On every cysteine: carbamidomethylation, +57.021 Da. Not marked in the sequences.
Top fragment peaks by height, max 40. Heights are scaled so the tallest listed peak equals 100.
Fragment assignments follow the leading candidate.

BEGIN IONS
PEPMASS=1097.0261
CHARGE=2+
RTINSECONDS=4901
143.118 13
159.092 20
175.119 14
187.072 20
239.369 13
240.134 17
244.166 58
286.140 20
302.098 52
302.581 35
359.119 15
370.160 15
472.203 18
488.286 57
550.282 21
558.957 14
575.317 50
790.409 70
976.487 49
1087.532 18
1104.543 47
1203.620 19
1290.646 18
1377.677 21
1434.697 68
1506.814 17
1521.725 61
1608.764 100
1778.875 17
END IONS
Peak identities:
159.092 → immonium W
187.072 → b2
244.166 → y2
286.140 → int(DLG)
302.098 → b3
472.203 → b5
488.286 → y4
575.317 → y5
790.409 → y7
976.487 → y8
1104.543 → y9
1203.620 → y10
1290.646 → y11
1377.677 → y12
1434.697 → y13
1521.725 → y14
1608.764 → y15
1778.875 → y17
ID: GEDLGLSSGSSVQWSQSPFPK 0.99
Theoretical neutral mass: 2192.0386 Da
Error: -0.4 ppm
Bonds covered: 16 of 20
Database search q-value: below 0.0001
Protein's organism: Cajanus cajan
Residues whose order the peaks leave open: G1-E2, S15-Q16, P18-F19, P20-K21

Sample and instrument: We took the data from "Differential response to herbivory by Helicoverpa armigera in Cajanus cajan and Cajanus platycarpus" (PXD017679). This one is from Cajanus cajan. Sample details: material: leaf. The proteins were cleaved with trypsin. The spectra were recorded on Q Exactive HF.